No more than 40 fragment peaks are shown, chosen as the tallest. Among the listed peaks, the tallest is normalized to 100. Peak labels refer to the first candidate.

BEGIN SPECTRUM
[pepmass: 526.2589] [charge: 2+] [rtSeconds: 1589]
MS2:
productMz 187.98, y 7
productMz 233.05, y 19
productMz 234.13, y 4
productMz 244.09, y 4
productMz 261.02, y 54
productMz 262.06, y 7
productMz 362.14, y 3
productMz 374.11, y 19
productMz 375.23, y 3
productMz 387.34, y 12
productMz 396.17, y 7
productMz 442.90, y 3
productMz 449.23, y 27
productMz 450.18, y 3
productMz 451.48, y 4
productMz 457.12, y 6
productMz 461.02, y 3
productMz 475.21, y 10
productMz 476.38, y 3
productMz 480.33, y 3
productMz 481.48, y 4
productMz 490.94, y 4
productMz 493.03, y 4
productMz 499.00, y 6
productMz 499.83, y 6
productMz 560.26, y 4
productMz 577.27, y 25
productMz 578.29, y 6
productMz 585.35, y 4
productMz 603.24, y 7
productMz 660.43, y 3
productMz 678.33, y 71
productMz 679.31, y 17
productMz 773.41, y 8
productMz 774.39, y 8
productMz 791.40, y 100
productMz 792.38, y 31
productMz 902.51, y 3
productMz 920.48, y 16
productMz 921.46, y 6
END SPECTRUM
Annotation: 233.05 (a2), 234.13 (y2), 244.09 (b2-NH3), 261.02 (b2), 362.14 (y3), 374.11 (b3), 375.23 (b3 iso1), 387.34 (y7-H2O²⁺), 396.17 (y7²⁺), 449.23 (y4), 450.18 (y4 iso1), 457.12 (b4-H2O), 475.21 (b4), 476.38 (b4 iso1), 560.26 (y5-NH3), 577.27 (y5), 578.29 (y5 iso1), 585.35 (b5-H2O), 603.24 (b5), 660.43 (y6-H2O), 678.33 (y6), 679.31 (y6 iso1), 773.41 (y7-H2O), 791.40 (y7), 792.38 (y7 iso1), 902.51 (y8-H2O), 920.48 (y8), 921.46 (y8 iso1)
Ranking:
1) MELTQSQSK (very strong)
PTMs: none
Calculated monoisotopic mass: 1050.5016 Da
Precursor mass error: +1.6 ppm
Bond coverage: 7 of 8
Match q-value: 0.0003
Residues whose order the peaks leave open: S8-K9

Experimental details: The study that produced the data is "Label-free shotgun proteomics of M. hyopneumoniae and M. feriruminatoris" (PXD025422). The study covers Mesomycoplasma hyopneumoniae 232 and Mycoplasma feriruminatoris. Experimental condition: strain: 232; material: cells; medium: Hayflick medium without glucose with 0.5% sodium pyruvate; time: 48 h growth. Digest: trypsin. Mass spectrometer: LTQ Orbitrap Velos. Fragmentation method: CID. The fragment scans are low resolution (about ±0.5 m/z).